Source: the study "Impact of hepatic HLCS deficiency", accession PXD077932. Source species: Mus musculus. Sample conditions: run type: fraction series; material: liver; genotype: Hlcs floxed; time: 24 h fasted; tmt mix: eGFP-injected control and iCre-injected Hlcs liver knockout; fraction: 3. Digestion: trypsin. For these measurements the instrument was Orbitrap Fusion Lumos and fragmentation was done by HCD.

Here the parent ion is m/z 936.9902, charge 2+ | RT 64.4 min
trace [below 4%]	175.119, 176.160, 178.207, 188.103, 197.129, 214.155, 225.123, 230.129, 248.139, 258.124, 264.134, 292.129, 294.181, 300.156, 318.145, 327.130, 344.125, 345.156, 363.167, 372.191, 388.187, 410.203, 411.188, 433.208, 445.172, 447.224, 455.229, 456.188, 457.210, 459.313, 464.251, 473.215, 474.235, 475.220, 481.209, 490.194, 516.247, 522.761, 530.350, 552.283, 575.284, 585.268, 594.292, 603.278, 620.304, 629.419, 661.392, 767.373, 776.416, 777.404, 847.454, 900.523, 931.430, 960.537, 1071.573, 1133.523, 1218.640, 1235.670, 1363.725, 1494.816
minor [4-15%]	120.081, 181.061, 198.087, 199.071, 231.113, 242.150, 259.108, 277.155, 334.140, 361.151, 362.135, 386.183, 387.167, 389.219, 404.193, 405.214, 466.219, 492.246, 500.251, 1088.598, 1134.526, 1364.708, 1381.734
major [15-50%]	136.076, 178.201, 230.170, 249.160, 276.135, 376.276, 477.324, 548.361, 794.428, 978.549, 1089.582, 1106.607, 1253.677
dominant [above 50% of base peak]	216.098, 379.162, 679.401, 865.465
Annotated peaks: b2 at 216.098, y6 at 865.465, y4 at 679.401, b3 at 379.162, y5 at 794.428, y7 at 978.549, y2 at 477.324, y1 at 376.276, y3 at 548.361, y9 at 1253.677, intact tag at 230.170, y8 at 1106.607, YL-CO internal at 249.160, imm Y at 136.076, y8-NH3 at 1089.582, QF internal at 276.135, QYL internal at 405.214, LQ internal at 242.150, y10 at 1381.734, YL internal at 277.155, b4 at 492.246, LQF internal at 389.219, imm F at 120.081, QFQ internal at 404.193, b3-NH3 at 362.135, y10-NH3 at 1364.708, b2-NH3 at 199.071, y8-H2O at 1088.598, b3-H2O at 361.151, b2-H2O at 198.087, y6-H2O at 847.454, y10-H2O at 1363.725, y11 at 1494.816, a4 at 464.251, QF-CO internal at 248.139, y4-H2O at 661.392, b6 at 767.373, y7-H2O at 960.537, QY internal at 292.129, b4-H2O at 474.235, y5-H2O at 776.416, y9-H2O at 1235.670, YLQF internal at 552.283, QY-CO internal at 264.134, LAD internal at 300.156, b5-NH3 at 603.278, b4-NH3 at 475.220, LQ-CO internal at 214.155, y5-NH3 at 777.404, y2-H2O at 459.313, y3-H2O at 530.350, a2 at 188.103, b5 at 620.304
Best hit: SQYLQFQLADMATK(+229.16), firm, 99%
Elemental formula: C81[13C]4H134N19[15N]O25S
Error: +0.2 ppm
Share of listed intensity explained: 83%